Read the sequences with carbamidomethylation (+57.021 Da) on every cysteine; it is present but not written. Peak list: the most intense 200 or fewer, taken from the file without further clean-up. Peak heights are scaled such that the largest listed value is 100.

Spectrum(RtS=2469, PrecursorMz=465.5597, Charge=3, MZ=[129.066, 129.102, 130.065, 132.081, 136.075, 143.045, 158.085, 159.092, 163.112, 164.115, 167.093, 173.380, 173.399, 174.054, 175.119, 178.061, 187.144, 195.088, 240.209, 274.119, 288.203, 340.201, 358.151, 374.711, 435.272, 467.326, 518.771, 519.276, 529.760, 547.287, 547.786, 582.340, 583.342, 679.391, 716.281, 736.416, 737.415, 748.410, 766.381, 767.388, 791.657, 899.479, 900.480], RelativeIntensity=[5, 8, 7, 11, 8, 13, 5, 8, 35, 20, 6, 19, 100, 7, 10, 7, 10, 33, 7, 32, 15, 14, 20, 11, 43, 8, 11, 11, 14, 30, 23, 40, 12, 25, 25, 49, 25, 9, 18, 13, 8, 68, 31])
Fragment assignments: 175.119: y1+ +R, 288.203: y2+ +I, 435.272: y3+ +F, 582.340: y4+ +F, 679.391: y5+ +P, 340.201: y5++, 736.416: y6+ +G, 899.479: y7+ +Y, 518.771: y8++ +H, 547.287: y9++ +G, 716.281: b6+, 274.119: a2+, 167.093: int(GH-CO), 195.088: int(GH), 358.151: int(GHY), 136.075: immonium Y, 159.092: immonium W, 519.276: y8++ 13C, 547.786: y9++ 13C, 583.342: y4+ 13C, 737.415: y6+ 13C, 900.480: y7+ 13C
Best hit: DWGHYGPFFIR
Confidence in the match: secure
Chemical formula: C69H87N17O15 | Calculated monoisotopic mass: 1393.6568 Da | Precursor error: +0.4 ppm | Bond coverage: 9 of 10 | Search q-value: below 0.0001 | Source protein: Catalase-peroxidase (katG, A0A0D8FQQ1) | Taxon: Ferrimicrobium acidiphilum

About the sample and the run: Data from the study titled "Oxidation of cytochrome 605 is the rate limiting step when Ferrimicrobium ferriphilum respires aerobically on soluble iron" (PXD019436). Sample species: Ferrimicrobium acidiphilum DSM 19497. Sample details: run type: fraction series; strain: DSM 19497; material: cells; fraction: basic reverse phase fraction 03. Digestion protease: trypsin. For these measurements the instrument was Orbitrap Fusion and fragmentation was done by HCD.